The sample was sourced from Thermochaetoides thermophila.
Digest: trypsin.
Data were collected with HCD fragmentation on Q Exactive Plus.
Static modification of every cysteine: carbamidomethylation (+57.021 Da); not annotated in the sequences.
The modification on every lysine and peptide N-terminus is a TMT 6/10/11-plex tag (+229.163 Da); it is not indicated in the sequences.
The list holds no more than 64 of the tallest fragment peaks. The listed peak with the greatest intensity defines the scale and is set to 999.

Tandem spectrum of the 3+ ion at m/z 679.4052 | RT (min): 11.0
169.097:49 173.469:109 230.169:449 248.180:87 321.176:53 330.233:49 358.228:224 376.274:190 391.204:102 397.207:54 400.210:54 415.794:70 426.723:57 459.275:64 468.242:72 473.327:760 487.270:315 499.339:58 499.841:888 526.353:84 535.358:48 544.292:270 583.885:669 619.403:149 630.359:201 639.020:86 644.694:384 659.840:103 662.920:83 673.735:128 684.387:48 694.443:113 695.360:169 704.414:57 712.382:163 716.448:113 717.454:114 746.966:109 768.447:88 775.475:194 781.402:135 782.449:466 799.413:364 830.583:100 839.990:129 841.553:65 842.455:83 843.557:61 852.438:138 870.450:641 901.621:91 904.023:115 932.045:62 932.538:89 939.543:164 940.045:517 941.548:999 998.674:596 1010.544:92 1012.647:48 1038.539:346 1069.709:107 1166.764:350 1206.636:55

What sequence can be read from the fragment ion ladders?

Precursor (3+) at m/z 679.4052: neutral mass 2035.194 Da.

y ladder as read from the C-terminus, with water plus a proton (19.018) as the base:
y1 376.274: +357.256 = K(+229.16)
y2 473.327: +97.053 = P
y3 830.583: +357.256 = K(+229.16)
y4 901.621: +71.038 = A
y5 998.674: +97.053 = P
y6 1069.709: +71.035 = A
y7 1166.764: +97.055 = P
Interval from the last y ion to the full peptide (MH+): 869.44 = a stretch of undetermined residues

b series, N-terminal residue first, counted from a proton (1.007):
b1 358.228: +357.221 = Q with the terminal +229.16
b2 487.270: +129.042 = E
b3 544.292: +57.022 = G
b5 712.382: +168.090 = possibly A + P (order not shown)
b6 799.413: +87.031 = S
b7 870.450: +71.037 = A
b9 1038.539: +168.089 = possibly A + P (order not shown)
b11 1206.636: +168.097 = possibly A + P (order not shown)
From the last b ion to the whole peptide (MH+, less water): 811.55 = a stretch of undetermined residues

Putting the steps together: QEG(168.090 Da)SAPAPAKPK. This is not a full sequence.

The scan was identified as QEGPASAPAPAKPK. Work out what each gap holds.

PA accounts for the 168.090 gap (calc. 168.090).
Peptide mass: 2035.203 Da (calculated).

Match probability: 0.99
Fragment assignments: 376.274 y_1, 473.327 y_2, 830.583 y_3, 415.794 y_3^2, 901.621 y_4, 998.674 y_5, 499.841 y_5^2, 1069.709 y_6, 535.358 y_6^2, 1166.764 y_7, 583.885 y_7^2, 619.403 y_8^2, 662.920 y_9^2, 746.966 y_11^2, 775.475 y_12^2, 839.990 y_13^2, 358.228 b_1, 487.270 b_2, 544.292 b_3, 712.382 b_5, 799.413 b_6, 870.450 b_7, 1038.539 b_9, 1206.636 b_11, 782.449 b_12^2, 695.360 b_5-17, 781.402 b_6-18, 852.438 b_7-18, 330.233 a_1, 459.275 a_2, 684.387 a_5, 842.455 a_7, 1010.544 a_9, 673.735 parent-17^3, 169.097 int(PA), 526.353 int(PAK), 694.443 int(PAPAK), 230.169 cleaved tag